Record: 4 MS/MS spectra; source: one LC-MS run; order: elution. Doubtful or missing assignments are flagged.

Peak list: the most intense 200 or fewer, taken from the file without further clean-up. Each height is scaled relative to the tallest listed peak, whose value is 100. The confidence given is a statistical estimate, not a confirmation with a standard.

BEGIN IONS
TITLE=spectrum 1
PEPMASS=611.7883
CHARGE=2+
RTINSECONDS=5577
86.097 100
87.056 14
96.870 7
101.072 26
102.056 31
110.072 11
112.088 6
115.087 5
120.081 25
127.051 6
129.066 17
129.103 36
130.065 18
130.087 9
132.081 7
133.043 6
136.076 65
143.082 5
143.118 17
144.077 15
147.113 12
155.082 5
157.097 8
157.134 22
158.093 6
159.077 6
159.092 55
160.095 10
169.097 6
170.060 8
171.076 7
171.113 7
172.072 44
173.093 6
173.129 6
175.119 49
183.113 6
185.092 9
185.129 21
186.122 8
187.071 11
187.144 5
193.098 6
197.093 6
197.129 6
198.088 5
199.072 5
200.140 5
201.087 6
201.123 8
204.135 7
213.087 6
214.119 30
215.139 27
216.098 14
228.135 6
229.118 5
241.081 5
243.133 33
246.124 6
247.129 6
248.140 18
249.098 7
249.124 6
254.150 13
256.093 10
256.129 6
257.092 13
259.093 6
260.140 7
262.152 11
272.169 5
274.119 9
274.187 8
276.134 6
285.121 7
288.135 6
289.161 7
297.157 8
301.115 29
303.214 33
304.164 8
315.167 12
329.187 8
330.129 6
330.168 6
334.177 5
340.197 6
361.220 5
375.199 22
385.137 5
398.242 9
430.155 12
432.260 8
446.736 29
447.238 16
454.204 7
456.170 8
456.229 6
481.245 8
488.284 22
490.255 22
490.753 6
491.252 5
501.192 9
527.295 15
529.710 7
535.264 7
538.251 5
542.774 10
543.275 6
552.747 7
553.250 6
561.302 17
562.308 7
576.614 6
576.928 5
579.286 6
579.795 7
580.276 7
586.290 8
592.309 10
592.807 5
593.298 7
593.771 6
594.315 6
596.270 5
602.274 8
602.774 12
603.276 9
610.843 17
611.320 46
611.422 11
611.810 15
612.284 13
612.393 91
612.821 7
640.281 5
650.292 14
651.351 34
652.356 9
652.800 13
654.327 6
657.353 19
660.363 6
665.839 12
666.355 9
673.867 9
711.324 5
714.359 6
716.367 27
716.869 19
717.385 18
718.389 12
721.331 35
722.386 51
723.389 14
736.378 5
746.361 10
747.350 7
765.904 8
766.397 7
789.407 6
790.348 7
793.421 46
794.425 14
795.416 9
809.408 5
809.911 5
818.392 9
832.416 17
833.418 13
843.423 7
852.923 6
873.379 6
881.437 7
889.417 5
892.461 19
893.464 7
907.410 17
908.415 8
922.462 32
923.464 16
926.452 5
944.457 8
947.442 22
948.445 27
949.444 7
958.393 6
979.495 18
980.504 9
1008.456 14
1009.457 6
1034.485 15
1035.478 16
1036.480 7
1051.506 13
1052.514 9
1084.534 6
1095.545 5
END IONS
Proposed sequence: [Carbamidomethyl]-GGEEAAYLAER
Est. probability: 75%
Also possible: something unlisted - 25%
Labelled peaks: {"86.10": "imm. L/I", "136.08": "imm. Y", "722.39": "y6", "175.12": "y1", "793.42": "y7", "172.07": "b2", "651.35": "y5", "922.46": "y8", "102.06": "imm. E", "301.12": "b3", "488.28": "y4", "375.20": "y3", "923.46": "y8 M+1", "144.08": "a2", "1034.49": "y9-17", "87.06": "a1", "723.39": "y6 M+1", "794.43": "y7 M+1", "1051.51": "y9", "430.16": "b4", "652.36": "y5 M+1", "501.19": "b5", "1052.51": "y9 M+1", "304.16": "y2", "158.09": "y1-17", "112.09": "imm. R-17", "330.13": "int. EEA"}

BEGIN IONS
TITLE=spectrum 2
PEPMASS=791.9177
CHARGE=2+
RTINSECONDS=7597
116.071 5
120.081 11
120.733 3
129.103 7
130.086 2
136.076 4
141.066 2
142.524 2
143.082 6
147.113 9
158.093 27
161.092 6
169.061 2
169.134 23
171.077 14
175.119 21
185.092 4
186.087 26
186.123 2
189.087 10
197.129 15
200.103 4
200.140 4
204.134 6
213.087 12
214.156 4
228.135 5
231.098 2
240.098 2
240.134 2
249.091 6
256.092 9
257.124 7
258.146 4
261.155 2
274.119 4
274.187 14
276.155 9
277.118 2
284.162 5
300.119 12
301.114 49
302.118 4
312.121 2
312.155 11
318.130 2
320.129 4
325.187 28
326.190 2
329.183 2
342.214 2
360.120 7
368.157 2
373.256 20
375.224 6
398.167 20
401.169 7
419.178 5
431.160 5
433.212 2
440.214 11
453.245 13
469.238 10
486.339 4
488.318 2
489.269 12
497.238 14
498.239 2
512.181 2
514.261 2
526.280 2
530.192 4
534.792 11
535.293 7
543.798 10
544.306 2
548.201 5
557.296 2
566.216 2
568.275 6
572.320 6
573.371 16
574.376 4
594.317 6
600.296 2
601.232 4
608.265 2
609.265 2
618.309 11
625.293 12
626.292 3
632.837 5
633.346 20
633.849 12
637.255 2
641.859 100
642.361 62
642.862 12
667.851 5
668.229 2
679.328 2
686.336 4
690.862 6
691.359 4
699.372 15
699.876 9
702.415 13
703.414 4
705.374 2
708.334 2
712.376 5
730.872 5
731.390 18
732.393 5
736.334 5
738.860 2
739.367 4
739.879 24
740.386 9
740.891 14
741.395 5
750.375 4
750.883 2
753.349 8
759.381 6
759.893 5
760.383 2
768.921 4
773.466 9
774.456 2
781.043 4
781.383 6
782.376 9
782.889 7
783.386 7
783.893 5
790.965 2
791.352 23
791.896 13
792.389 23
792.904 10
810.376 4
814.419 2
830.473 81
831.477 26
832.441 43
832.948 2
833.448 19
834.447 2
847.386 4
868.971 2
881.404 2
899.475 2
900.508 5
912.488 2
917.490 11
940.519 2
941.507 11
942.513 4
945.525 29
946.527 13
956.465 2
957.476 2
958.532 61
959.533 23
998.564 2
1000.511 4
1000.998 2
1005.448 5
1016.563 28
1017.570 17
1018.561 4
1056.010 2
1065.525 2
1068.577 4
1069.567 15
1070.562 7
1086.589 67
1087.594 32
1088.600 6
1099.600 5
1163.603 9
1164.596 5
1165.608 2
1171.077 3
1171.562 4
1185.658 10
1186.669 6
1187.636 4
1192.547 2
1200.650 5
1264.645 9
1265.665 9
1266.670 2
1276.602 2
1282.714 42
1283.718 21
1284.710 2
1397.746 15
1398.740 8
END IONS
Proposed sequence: [Carbamidomethyl]-GADPVQQGAESIVVR
Est. probability: 70%
Also possible: something unlisted - 30%
Labelled peaks: {"641.86": "y12^2+", "830.47": "y8", "1086.59": "y10", "642.36": "y12^2+ M+1", "958.53": "y9", "301.11": "b3", "1282.71": "y12", "1087.59": "y10 M+1", "325.19": "int. PVQ", "158.09": "a2", "831.48": "y8 M+1", "186.09": "b2", "959.53": "y9 M+1", "169.13": "int. PV-28", "1283.72": "y12 M+1", "175.12": "y1", "373.26": "y3", "633.35": "y12-17^2+", "398.17": "b4", "573.37": "y5", "1069.57": "y10-17", "1397.75": "y13", "699.37": "y13^2+", "197.13": "int. PV", "274.19": "y2", "497.24": "b5", "453.25": "int. PVQQ", "702.42": "y6", "642.86": "y12^2+ M+2", "625.29": "b6", "213.09": "int. DP", "633.85": "y12-17^2+ M+1", "534.79": "y10-18^2+", "312.16": "int. DPV", "440.21": "int. DPVQ", "941.51": "y9-17", "543.80": "y10^2+", "1185.66": "y11", "469.24": "a5", "782.38": "a8", "699.88": "y13^2+ M+1", "753.35": "b7", "1398.74": "y13 M+1", "535.29": "y10-18^2+ M+1", "783.39": "a8 M+1", "1070.56": "y10-17 M+1", "257.12": "int. QQ", "1088.60": "y10 M+2", "690.86": "y13-17^2+", "1186.67": "y11 M+1", "228.14": "int. VQ", "185.09": "int. DP-28", "200.14": "int. VQ-28", "574.38": "y5 M+1", "942.51": "y9-17 M+1", "691.36": "y13-17^2+ M+1", "703.41": "y6 M+1", "1068.58": "y10-18", "486.34": "y4", "302.12": "b3 M+1", "810.38": "b8", "626.29": "b6 M+1", "326.19": "int. PVQ M+1", "940.52": "y9-18", "1284.71": "y12 M+2", "608.27": "b6-17", "498.24": "b5 M+1", "881.40": "b9"}

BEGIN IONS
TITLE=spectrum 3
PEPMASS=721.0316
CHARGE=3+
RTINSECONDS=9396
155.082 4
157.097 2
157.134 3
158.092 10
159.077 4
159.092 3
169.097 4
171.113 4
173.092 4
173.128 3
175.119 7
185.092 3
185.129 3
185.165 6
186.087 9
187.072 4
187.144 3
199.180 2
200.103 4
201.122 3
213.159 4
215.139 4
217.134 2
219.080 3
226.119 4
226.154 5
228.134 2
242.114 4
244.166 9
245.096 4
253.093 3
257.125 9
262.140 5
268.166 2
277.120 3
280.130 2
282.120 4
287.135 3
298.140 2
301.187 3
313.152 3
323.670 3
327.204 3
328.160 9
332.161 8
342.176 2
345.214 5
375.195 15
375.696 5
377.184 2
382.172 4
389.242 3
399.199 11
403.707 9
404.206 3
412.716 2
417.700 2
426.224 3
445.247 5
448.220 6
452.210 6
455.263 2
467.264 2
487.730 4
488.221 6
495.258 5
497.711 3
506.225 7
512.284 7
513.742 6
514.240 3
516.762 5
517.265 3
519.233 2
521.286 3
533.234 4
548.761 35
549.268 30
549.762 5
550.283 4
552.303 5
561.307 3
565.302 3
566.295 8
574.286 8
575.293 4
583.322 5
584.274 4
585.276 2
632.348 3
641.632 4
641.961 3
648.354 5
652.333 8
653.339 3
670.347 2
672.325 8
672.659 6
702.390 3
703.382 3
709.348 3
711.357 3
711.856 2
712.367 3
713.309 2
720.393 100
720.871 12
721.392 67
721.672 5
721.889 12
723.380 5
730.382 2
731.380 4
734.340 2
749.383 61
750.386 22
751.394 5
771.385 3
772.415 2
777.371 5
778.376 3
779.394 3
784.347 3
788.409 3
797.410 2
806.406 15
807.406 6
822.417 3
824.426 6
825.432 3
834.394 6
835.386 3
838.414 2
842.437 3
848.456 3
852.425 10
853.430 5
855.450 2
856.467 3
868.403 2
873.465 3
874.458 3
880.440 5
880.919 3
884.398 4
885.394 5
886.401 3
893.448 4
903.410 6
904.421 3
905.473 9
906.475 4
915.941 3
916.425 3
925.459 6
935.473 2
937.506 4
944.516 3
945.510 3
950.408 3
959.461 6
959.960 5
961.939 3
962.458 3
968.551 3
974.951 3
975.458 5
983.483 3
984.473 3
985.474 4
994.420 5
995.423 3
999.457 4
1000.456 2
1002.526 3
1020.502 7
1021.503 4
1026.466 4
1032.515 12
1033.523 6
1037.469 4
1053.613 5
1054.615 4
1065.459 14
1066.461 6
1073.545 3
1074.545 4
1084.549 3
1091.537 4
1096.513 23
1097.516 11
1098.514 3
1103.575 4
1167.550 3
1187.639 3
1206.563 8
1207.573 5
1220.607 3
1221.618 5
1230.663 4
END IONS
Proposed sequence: [Carbamidomethyl]-GAAAALASATIDADGVPSGYTPK
Est. probability: 60%
Also possible: something unlisted - 40%
Labelled peaks: {"749.38": "y7", "750.39": "y7 M+1", "375.20": "y7^2+", "399.20": "b5", "158.09": "a2", "257.13": "b3", "244.17": "y2", "328.16": "b4", "186.09": "b2", "905.47": "y9", "652.33": "y6", "1206.56": "y12", "506.23": "int. PSGYT", "1020.50": "y10", "512.28": "b6", "824.43": "b10-18", "723.38": "b9-18", "375.70": "y7^2+ M+1", "345.21": "y3", "583.32": "b7", "226.15": "y2-18", "1207.57": "y12 M+1", "751.39": "y7 M+2", "906.48": "y9 M+1", "731.38": "y7-18", "1091.54": "y11", "1021.50": "y10 M+1", "937.51": "b11-18", "242.11": "int. PSG", "565.30": "y5", "848.46": "y8", "653.34": "y6 M+1", "842.44": "b10", "825.43": "b10-18 M+1", "327.20": "y3-18", "670.35": "b8"}

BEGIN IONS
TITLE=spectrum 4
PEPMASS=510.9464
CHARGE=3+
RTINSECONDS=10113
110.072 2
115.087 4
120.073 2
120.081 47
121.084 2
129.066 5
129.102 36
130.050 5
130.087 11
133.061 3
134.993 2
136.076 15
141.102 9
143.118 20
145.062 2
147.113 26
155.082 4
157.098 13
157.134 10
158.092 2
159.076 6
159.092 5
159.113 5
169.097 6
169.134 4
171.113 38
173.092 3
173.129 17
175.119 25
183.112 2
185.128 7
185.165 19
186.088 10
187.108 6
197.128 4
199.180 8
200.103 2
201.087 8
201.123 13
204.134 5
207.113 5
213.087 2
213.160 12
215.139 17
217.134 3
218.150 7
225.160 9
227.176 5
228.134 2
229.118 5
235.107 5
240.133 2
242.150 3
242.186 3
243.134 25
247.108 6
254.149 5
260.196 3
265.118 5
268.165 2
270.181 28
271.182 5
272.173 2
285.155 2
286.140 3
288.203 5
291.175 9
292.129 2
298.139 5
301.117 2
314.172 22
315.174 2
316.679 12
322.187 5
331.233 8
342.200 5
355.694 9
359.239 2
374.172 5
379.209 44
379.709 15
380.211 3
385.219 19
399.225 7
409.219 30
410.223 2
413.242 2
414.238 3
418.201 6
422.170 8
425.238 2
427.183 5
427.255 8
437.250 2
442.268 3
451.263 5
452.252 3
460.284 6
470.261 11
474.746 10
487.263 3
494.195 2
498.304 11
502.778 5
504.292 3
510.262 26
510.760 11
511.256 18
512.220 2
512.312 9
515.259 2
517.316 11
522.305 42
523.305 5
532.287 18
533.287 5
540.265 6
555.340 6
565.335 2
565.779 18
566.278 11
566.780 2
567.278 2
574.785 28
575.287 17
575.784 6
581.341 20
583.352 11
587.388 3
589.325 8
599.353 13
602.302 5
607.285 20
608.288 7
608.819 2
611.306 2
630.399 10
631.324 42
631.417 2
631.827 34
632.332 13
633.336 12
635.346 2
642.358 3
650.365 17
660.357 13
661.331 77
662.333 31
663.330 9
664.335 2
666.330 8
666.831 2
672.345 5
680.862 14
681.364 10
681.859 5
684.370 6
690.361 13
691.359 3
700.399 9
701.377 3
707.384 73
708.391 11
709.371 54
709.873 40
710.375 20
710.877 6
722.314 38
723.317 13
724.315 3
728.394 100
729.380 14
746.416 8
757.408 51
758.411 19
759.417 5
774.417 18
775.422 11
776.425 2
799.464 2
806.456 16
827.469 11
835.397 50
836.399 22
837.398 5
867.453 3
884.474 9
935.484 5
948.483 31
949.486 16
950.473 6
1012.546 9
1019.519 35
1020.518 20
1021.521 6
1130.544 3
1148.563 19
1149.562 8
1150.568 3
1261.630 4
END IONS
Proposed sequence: IGVLEALIDK[Carbamidomethyl]C[Carbamidomethyl]DK
Est. probability: 85%
Also possible: something unlisted - 15%
Labelled peaks: {"709.37": "y12^2+", "835.40": "y6", "631.32": "y10^2+", "709.87": "y12^2+ M+1", "171.11": "b2", "722.31": "y5", "129.10": "y1-18", "1019.52": "y8", "631.83": "y10^2+ M+1", "948.48": "y7", "574.79": "y9^2+", "270.18": "b3", "147.11": "y1", "314.17": "int. LEA", "836.40": "y6 M+1", "1020.52": "y8 M+1", "143.12": "a2", "607.29": "y4", "710.38": "y12^2+ M+2", "1148.56": "y9", "565.78": "y9-18^2+", "575.29": "y9^2+ M+1", "949.49": "y7 M+1", "680.86": "y11^2+", "632.33": "y10^2+ M+2", "723.32": "y5 M+1", "566.28": "y9-18^2+ M+1", "130.09": "y1-17", "681.36": "y11^2+ M+1", "474.75": "y7^2+", "427.26": "int. LEAL", "1149.56": "y9 M+1", "422.17": "y3", "608.29": "y4 M+1", "399.23": "int. GVLE", "418.20": "y6^2+", "1021.52": "y8 M+2", "575.78": "y9^2+ M+2", "710.88": "y12^2+ M+3", "681.86": "y11^2+ M+2", "837.40": "y6 M+2", "672.35": "y11-17^2+", "342.20": "int. VLE", "271.18": "b3 M+1", "242.19": "a3", "724.32": "y5 M+2", "1150.57": "y9 M+2", "1130.54": "y9-18", "414.24": "int. IDK[Carbamidomethyl]", "315.17": "int. LEA M+1", "413.24": "int. VLEA", "565.34": "b6-18", "567.28": "y9-18^2+ M+3", "635.35": "b11^2+", "566.78": "y9-18^2+ M+2"}

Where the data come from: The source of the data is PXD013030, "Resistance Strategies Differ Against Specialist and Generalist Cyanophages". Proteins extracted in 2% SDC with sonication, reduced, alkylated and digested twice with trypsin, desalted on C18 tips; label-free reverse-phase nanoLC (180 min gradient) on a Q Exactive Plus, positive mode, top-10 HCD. Digestion of the proteins employed trypsin. The fragmentation method was HCD.